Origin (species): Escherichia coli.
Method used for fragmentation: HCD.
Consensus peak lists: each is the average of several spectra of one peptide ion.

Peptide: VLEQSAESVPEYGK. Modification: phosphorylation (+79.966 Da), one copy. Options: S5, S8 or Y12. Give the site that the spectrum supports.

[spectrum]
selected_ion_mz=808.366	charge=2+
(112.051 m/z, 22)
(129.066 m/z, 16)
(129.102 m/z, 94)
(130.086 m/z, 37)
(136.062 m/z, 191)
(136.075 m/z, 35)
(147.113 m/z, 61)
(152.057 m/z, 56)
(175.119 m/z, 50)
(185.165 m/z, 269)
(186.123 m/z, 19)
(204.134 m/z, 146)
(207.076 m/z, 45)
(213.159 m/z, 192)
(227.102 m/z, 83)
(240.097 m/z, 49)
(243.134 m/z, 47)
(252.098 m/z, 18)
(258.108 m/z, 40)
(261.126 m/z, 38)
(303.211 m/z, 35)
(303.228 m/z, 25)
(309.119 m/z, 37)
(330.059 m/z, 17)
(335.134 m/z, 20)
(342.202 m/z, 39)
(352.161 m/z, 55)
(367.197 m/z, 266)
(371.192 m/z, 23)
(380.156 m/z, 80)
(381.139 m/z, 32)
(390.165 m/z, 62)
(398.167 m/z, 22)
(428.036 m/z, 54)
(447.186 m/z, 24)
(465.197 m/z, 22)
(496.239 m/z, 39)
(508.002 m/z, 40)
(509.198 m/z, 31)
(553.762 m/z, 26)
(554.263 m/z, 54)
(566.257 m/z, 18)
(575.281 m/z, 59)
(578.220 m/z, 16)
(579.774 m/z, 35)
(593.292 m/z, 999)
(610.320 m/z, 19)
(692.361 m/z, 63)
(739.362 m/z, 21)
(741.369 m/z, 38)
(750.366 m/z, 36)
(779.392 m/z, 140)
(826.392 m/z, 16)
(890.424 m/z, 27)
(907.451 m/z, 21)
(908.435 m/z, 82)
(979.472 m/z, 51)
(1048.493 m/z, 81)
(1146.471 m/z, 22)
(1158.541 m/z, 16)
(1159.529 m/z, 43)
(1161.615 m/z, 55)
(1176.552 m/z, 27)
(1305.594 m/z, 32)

The site turns out to be S5: VLEQS(+79.97)AESVPEYGK. Looking at y7 at 779.392, y8 at 908.435 and y9 at 979.472, the match is with S5, not with S8. For y3 at 367.197, y5 at 593.292 and y7 at 779.392, S5 gives a match and placement on Y12 gives none.

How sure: 99%
Matched peaks:
- 129.102: y1-H2O
- 130.086: y1-NH3
- 136.075: imm. Y
- 147.113: y1
- 185.165: a2
- 186.123: y2-H2O
- 204.134: y2
- 213.159: b2
- 227.102: internal-PE
- 240.097: internal-EQ-H2O
- 243.134: internal-LE
- 258.108: internal-EQ
- 342.202: b3
- 367.197: y3
- 371.192: internal-LEQ
- 390.165: internal-PEY
- 447.186: internal-PEYG
- 496.239: y4
- 575.281: y5-H2O
- 593.292: y5
- 610.320: b6-H3PO4
- 692.361: y6
- 739.362: b7-H3PO4
- 779.392: y7
- 826.392: b8-H3PO4
- 890.424: y8-H2O
- 908.435: y8
- 979.472: y9
- 1048.493: y10-H3PO4
- 1146.471: y10
- 1176.552: y11-H3PO4
- 1305.594: y12-H3PO4